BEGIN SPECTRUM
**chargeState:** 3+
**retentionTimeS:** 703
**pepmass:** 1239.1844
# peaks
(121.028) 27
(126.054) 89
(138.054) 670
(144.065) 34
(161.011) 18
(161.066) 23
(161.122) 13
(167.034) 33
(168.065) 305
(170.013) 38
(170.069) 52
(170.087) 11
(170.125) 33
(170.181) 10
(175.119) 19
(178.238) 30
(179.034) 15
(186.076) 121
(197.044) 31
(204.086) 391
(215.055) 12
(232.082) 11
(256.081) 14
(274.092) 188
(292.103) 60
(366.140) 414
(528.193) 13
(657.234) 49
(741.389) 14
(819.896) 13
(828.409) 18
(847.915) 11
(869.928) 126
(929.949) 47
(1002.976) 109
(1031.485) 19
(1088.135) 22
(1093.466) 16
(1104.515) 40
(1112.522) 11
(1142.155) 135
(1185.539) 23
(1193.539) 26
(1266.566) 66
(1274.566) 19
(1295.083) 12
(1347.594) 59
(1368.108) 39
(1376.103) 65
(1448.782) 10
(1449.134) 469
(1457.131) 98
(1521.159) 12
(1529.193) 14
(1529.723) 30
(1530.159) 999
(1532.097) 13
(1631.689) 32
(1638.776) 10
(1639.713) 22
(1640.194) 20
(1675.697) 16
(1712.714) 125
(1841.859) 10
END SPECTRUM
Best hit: unknown

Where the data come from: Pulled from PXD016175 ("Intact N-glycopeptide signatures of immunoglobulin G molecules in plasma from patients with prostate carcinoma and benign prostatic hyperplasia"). Taxonomy: Homo sapiens. The sample: material: blood plasma, purified IgG; clinical group: benign prostatic hyperplasia; extract: HILIC N-glycopeptide enrichment. Peptides were produced with trypsin as the protease. Acquired on Orbitrap Fusion Lumos with HCD.